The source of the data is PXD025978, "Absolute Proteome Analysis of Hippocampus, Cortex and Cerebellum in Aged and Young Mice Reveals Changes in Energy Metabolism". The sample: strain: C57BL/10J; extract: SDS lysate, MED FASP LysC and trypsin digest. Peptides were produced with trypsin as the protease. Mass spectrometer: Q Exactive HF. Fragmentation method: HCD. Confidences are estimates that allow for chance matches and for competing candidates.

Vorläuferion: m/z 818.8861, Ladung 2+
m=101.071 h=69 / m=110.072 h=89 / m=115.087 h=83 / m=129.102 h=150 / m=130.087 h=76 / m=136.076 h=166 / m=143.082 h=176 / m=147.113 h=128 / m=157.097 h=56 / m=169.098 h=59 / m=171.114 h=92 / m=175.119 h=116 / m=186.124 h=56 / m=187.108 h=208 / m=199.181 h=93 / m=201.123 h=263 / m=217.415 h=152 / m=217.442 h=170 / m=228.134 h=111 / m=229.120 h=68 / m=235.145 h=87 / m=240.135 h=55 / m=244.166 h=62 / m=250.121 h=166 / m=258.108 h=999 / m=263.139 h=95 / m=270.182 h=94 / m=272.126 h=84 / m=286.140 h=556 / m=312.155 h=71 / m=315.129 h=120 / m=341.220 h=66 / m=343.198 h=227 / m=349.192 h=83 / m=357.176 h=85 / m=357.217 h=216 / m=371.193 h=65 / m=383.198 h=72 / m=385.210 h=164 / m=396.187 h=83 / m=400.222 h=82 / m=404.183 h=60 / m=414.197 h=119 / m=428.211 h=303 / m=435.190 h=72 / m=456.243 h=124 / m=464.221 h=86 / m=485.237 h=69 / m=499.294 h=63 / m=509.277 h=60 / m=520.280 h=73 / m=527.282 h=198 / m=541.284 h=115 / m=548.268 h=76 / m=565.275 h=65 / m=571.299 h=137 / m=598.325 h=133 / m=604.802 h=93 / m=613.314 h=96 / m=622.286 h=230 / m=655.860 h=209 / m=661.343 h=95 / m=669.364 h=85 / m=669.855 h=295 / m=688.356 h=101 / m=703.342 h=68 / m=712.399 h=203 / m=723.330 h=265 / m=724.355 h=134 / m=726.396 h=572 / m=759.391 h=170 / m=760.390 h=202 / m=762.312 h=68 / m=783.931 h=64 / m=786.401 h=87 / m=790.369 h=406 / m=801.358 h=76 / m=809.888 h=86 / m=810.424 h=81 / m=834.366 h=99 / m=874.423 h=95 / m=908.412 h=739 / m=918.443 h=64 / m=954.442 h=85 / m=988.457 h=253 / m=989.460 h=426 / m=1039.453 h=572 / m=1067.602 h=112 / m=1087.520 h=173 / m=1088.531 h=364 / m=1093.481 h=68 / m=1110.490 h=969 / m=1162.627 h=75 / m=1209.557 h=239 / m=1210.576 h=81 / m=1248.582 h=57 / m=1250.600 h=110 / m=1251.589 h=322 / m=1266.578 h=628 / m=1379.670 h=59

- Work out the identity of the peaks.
  * 147.113 = y1 +K
* 250.121 = y2 +C
* 349.192 = y3 +V
* 464.221 = y4 +D
* 622.286 = y6 +GT
* 723.330 = y7 +T
* 908.412 = y9 +GQ
* 1039.453 = y10 +M
* 1110.490 = y11 +A
* 1209.557 = y12 +V
* 1266.578 = y13 +G
* 1379.670 = y14 +I
* 143.082 = b2 +AA
* 258.108 = b3 +D
* 371.193 = b4 +I
* 428.211 = b5 +G
* 527.282 = b6 +V
* 129.102 = y1-H2O
* 130.087 = y1-NH3
* 834.366 = y8-NH3
* 509.277 = b6-H2O
* 115.087 = a2
* 343.198 = a4
* 400.222 = a5
* 809.888 = prec-H2O++
* 228.134 = GVA internal
* 270.182 = IGV internal
* 286.140 = DIG internal
* 341.220 = IGVA internal
* 357.176 = ADIG internal
* 385.210 = DIGV internal
* 101.071 = immonium Q

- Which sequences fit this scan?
  AADIGVAMGQTGTDVCK [99%]

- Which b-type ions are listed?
  b2, b3, b4, b5 and b6.

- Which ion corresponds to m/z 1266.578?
  The peak at m/z 1266.578 is the ion y13, which here means the last 13 residues (GVAMGQTGTDVCK), charge 1+.